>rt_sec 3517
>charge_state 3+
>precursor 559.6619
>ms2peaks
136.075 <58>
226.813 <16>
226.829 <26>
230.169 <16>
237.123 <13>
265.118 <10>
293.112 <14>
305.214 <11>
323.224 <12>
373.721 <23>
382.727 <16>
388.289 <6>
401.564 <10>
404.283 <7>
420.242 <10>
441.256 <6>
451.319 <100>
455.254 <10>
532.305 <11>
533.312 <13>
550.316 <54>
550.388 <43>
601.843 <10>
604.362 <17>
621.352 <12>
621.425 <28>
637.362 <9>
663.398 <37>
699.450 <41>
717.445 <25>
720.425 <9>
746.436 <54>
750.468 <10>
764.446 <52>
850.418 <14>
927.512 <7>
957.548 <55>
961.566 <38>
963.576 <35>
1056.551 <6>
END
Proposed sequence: [TMTpro]-SGTLTYEAVK[TMTpro]
ID confidence: very high, 99%
Mods: a TMTpro tag on the N-terminus and a TMTpro tag on K10
Elemental formula: C63[13C]14H127N13[15N]4O23
Calculated monoisotopic mass: 1675.9642 Da
Precursor mass error: -0.2 ppm
Intensity explained: 54%
Bond coverage: 7 of 9
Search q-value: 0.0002
Residues whose order the peaks leave open: S1-T3
Fragment matches:
136.075: imm Y
237.123: internal TY-CO
265.118: internal TY
293.112: internal YE
305.214: cleaved tag
451.319: y1
532.305: b3-H2O
550.316: b3
550.388: y2
621.425: y3
663.398: b4
746.436: b5-H2O
750.468: y4
764.446: b5
927.512: b6
1056.551: b7

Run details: Protease for the digest: trypsin. Recorded on Orbitrap Fusion Lumos.